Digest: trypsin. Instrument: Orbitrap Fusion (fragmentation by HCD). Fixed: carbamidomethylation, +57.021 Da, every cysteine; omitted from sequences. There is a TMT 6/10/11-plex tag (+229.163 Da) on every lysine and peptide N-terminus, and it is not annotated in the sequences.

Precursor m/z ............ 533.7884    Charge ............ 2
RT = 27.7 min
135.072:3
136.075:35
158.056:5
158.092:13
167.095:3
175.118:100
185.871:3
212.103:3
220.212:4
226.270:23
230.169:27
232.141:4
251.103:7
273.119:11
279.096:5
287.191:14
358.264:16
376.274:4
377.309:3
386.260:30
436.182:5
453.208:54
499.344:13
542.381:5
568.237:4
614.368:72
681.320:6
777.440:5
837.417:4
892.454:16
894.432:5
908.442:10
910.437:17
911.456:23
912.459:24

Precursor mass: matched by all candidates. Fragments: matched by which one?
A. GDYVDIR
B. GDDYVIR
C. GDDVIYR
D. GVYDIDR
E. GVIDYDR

E

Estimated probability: 0.99
Assigned peaks: y1 +R at 175.118 | y3 +YD at 453.208 | y4 +D at 568.237 | y5 +I at 681.320 | b1 +G at 287.191 | b2 +V at 386.260 | b3 +I at 499.344 | b4 +D at 614.368 | b5 +Y at 777.440 | b6 +D at 892.454 | y1-NH3 at 158.092 | y2-NH3 at 273.119 | y3-NH3 at 436.182 | a2 at 358.264 | int(DY-CO) at 251.103 | int(DY) at 279.096 | immonium Y at 136.075 | intact tag at 230.169